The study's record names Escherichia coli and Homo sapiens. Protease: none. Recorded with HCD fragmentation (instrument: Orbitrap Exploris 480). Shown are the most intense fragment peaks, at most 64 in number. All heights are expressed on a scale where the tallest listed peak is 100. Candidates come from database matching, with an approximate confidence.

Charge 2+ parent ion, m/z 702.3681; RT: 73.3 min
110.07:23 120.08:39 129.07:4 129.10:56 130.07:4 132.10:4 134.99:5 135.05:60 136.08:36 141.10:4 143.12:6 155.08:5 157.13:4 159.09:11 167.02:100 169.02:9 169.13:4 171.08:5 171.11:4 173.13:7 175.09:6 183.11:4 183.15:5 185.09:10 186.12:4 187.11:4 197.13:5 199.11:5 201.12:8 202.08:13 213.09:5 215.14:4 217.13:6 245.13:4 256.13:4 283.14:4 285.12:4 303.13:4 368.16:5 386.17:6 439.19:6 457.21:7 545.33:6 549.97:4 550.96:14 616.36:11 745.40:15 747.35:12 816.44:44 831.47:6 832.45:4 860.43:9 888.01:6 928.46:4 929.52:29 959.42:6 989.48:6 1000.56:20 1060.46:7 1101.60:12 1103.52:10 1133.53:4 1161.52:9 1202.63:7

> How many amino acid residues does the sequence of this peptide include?
Length: 13 residues.

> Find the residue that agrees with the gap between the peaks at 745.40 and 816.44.
The separation is 71.04, consistent with alanine (A) at residue mass 71.04.

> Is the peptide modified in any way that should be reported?
Nope.

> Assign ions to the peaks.
816.44 = y7, 929.52 = y8, 1000.56 = y9, 745.40 = y6, 202.08 = b2, 1101.60 = y10, 616.36 = y5, 159.09 = imm. W, 457.21 = b5-H2O, 545.33 = y4, 386.17 = b4-H2O, 132.10 = y1, 285.12 = b3-H2O, 303.13 = b3

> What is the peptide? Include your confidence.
{"SNTTAIAEAWARL": "99%"}

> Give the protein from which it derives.
Tubulin alpha-1A chain (TUBA1A, Q71U36, Homo sapiens), residues 379 to 391; the same sequence is also encoded elsewhere (other genes: 5).

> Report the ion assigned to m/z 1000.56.
m/z 1000.56: y9, the last 9 residues (AIAEAWARL), charge 1+.